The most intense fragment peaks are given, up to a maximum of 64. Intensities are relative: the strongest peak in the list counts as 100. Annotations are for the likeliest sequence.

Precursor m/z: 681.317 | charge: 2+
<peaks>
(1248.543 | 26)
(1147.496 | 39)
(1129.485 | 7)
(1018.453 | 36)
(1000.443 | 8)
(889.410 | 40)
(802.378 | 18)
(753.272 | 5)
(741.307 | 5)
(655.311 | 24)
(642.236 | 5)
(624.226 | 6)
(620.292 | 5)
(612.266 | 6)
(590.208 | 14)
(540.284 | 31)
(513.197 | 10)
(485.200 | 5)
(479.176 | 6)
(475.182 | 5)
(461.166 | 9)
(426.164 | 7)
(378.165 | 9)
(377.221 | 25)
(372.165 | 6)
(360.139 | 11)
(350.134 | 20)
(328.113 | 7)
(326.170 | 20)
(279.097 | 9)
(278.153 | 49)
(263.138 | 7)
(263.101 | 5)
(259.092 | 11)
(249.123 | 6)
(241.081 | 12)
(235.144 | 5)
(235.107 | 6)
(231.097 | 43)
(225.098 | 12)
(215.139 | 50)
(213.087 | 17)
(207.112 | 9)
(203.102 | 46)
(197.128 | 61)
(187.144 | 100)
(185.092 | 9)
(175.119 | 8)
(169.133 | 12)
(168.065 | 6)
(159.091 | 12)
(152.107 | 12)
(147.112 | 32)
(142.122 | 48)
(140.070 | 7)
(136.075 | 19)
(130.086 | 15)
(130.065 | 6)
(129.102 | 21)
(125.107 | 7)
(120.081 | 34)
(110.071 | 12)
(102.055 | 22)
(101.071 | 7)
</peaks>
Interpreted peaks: 102.055 imm(E); 120.081 imm(F); 129.102 y(1)-H2O; 130.086 y(1)-NH3; 136.075 imm(Y); 147.112 y(1); 187.144 a(2); 197.128 b(2)-H2O; 203.102 int TE-CO; 207.112 int SF-CO; 213.087 int TE-H2O; 215.139 b(2); 231.097 int TE; 235.107 int SF; 235.144 int YV-CO; 241.081 int EE-H2O; 259.092 int EE; 263.101 int FD; 263.138 int YV; 278.153 y(2); 279.097 int DY; 326.170 b(3)-H2O; 350.134 int SFD; 360.139 int TEE; 377.221 y(3); 378.165 int DYV; 426.164 int FDY; 479.176 int ESFD; 513.197 int SFDY; 540.284 y(4); 655.311 y(5); 802.378 y(6); 889.410 y(7); 1000.443 y(8)-H2O; 1018.453 y(8); 1129.485 y(9)-H2O; 1147.496 y(9); 1248.543 y(10)
Rank 1: ITEESFDYVMK 99%
Modifications: none
Chemical formula: C61H92N12O21S
Calculated mass: 1360.6221 Da
Intensity explained: 79%
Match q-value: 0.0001
Source protein: Arginine decarboxylase (COPRO5265_0657, B5Y8A8)
Species: Coprothermobacter proteolyticus
Neutral mass: 1360.619 Da
Order not shown by the fragments: none

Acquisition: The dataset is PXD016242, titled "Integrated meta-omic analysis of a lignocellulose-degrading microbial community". The sample: organism: SEM1b microbial consortium (Ruminiclostridium thermocellum, Coprothermobacter proteolyticus, Methanothermobacter thermautotrophicus and others); material: cells from culture; medium: spruce cellulose medium; time: 18 h. The digesting enzyme was trypsin. MS/MS on Q Exactive, fragmentation by HCD.